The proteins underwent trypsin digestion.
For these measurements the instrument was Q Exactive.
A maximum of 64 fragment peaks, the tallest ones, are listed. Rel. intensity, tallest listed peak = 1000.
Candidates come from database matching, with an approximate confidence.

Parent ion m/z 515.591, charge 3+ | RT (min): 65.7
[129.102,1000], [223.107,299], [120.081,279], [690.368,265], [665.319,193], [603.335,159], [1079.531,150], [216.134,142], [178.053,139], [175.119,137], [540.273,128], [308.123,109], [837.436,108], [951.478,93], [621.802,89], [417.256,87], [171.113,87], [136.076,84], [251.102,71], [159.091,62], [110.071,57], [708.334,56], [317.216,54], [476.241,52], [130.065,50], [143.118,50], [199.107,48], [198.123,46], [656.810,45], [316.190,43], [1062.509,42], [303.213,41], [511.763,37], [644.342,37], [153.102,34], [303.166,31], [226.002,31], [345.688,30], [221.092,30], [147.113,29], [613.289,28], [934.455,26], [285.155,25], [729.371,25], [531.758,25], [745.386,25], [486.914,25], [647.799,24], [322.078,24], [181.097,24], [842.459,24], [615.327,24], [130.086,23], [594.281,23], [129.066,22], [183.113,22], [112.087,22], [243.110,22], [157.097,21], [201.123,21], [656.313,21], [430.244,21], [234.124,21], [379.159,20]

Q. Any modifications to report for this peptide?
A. No, none.

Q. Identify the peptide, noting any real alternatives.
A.
#1 SKSYGANFSWNKR	99%

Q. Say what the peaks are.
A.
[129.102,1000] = n/a, [223.107,299] = int. SY-CO, [120.081,279] = imm. F, [690.368,265] = y(5), [665.319,193] = y(11)++, [603.335,159] = y(4), [1079.531,150] = y(9), [216.134,142] = b(2), [178.053,139] = n/a, [175.119,137] = y(1), [540.273,128] = y(9)++, [308.123,109] = int. SYG, [837.436,108] = y(6), [951.478,93] = y(7), [621.802,89] = y(10)++, [417.256,87] = y(3), [171.113,87] = n/a, [136.076,84] = imm. Y, [251.102,71] = int. SY, [159.091,62] = imm. W, [110.071,57] = n/a, [708.334,56] = b(7), [317.216,54] = n/a, [476.241,52] = y(7)++, [130.065,50] = n/a, [143.118,50] = n/a, [199.107,48] = b(2)-NH3, [198.123,46] = b(2)-H2O, [656.810,45] = y(11)-NH3++, [316.190,43] = n/a, [1062.509,42] = y(9)-NH3, [303.213,41] = y(2), [511.763,37] = y(8)++, [644.342,37] = n/a, [153.102,34] = n/a, [303.166,31] = b(3), [226.002,31] = n/a, [345.688,30] = y(5)++, [221.092,30] = int. YG, [147.113,29] = n/a, [613.289,28] = y(10)-NH3++, [934.455,26] = y(7)-NH3, [285.155,25] = b(3)-H2O, [729.371,25] = y(12)++, [531.758,25] = y(9)-NH3++, [745.386,25] = n/a, [486.914,25] = n/a, [647.799,24] = n/a, [322.078,24] = n/a, [181.097,24] = n/a, [842.459,24] = n/a, [615.327,24] = n/a, [130.086,23] = n/a, [594.281,23] = b(6), [129.066,22] = int. GA, [183.113,22] = n/a, [112.087,22] = imm. R-NH3, [243.110,22] = int. GAN, [157.097,21] = n/a, [201.123,21] = n/a, [656.313,21] = y(11)-H2O++, [430.244,21] = n/a, [234.124,21] = n/a, [379.159,20] = int. SYGA

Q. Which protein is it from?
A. NADH dehydrogenase [ubiquinone] iron-sulfur protein 4, mitochondrial (NDUFS4, O43181, Homo sapiens), residues 157 to 169; the same sequence is also encoded elsewhere (other genes: 1).